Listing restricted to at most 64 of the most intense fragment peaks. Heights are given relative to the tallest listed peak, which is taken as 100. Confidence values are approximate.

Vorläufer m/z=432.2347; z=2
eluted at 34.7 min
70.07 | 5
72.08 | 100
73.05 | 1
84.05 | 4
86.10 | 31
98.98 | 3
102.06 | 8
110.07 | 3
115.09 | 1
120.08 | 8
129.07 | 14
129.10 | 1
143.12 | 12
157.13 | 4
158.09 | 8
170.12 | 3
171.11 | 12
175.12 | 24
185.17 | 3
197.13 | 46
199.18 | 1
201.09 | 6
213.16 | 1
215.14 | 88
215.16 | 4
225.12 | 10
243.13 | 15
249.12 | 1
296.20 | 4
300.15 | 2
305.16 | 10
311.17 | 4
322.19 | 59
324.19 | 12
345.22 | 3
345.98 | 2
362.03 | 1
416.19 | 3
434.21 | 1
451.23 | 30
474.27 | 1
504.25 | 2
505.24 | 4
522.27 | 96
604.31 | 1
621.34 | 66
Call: EIVAEFR
P(correct): 99%
Could also be: nothing close
Error: -0.0 ppm; Intensity explained: 86%; Backbone bonds with an ion: 5 of 6; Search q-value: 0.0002; From protein: Glutathionylspermidine synthase pre-ATP-grasp-like domain-containing protein (FRAAL4660, Q0RGT4); Location: 209-215; Taxon: Frankia alni; Observed mass: 862.455 Da; Residues whose order the peaks leave open: E1-I2
Assigned peaks: 175.12 y1 | 322.19 y2 | 451.23 y3 | 522.27 y4 | 621.34 y5 | 311.17 y5^2+ | 243.13 b2 | 158.09 y1-17 | 305.16 y2-17 | 434.21 y3-17 | 504.25 y4-18 | 505.24 y4-17 | 604.31 y5-17 | 225.12 b2-18 | 324.19 b3-18 | 102.06 a1 | 215.14 a2 | 143.12 int. VA-28 | 171.11 int. VA | 185.17 int. IV-28 | 201.09 int. AE | 213.16 int. IV | 300.15 int. VAE | 72.08 V immonium | 84.05 E-18 immonium | 86.10 L/I immonium | 120.08 F immonium

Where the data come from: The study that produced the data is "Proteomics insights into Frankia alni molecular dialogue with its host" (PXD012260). In terms of species, the sample is from Frankia alni ACN14a. Experimental condition: strain: ACN14a. Proteolysis: trypsin. Measurements were performed with Q Exactive as the instrument.